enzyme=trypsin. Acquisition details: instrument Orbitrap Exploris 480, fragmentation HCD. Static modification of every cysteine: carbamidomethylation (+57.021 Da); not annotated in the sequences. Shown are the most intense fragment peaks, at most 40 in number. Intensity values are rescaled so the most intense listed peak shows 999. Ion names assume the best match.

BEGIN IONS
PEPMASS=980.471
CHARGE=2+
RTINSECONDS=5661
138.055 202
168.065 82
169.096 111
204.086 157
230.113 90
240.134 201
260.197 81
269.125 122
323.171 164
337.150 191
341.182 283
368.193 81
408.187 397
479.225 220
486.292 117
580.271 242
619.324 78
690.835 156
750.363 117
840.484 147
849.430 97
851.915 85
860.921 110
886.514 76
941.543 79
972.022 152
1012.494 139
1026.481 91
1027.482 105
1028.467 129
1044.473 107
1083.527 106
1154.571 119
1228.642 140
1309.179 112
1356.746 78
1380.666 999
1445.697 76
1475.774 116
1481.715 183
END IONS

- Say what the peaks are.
  260.197 y2
619.324 y5
750.363 y6
849.430 y7
1012.494 y8
1083.527 y9
1154.571 y10
1380.666 y12
690.835 y12^2
1481.715 y13
860.921 y16^2
337.150 b3
408.187 b4
479.225 b5
580.271 b6
851.915 y16-H2O^2
169.096 int(PA)
240.134 int(PAA)
341.182 int(PAAT)
368.193 int(QPAA)

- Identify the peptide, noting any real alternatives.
    (pyro)-QQPAATPEAAYVMCQAIK	99%